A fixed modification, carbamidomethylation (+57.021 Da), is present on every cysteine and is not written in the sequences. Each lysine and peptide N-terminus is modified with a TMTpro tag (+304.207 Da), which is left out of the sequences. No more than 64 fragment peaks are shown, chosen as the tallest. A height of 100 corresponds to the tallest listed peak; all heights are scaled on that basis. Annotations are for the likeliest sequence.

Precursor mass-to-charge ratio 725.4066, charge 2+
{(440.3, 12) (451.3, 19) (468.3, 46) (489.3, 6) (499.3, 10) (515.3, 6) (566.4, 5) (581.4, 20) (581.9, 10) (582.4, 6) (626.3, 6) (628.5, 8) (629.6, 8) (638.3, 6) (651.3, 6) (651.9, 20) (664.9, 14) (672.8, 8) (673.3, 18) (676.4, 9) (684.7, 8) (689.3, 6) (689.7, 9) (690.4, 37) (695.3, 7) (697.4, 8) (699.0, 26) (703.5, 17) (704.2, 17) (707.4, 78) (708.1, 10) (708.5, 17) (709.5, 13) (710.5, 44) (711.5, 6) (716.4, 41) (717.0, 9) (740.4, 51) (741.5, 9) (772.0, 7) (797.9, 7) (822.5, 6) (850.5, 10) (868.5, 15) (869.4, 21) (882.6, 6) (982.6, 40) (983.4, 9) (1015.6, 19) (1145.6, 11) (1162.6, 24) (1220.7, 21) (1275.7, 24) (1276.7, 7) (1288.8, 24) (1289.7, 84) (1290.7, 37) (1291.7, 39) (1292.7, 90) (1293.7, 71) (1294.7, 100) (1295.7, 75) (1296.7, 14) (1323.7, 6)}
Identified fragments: y6+ at 740.4, b1+ at 468.3, b3+ at 710.5, parent-H2O++ at 716.4, y8+ at 982.6, b8+ at 1275.7, b7+ at 1162.6, y7+ at 869.4, b2+ at 581.4, b6+ at 1015.6, b5+ at 868.5, a1+ at 440.3, b5-H2O+ at 850.5, y6+ 13C at 741.5, y8+ 13C at 983.4, b8+ 13C at 1276.7, b3+ 13C at 711.5
Peptide candidates:
1. YIEGTFFLR, very strong
Mass error: -0.1 ppm
Bonds covered: 7 of 8
Order taken from the database: G4-T5

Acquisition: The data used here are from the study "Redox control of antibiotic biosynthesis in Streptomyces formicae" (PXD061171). Taxonomy: Streptomyces formicae. The sample: material: whole-cell biomass; medium: SFM agar; time: 5 days growth. The protease here was trypsin. Acquisition details: instrument Orbitrap Eclipse, fragmentation CID. MS2 resolution: low (0.5 m/z tolerance).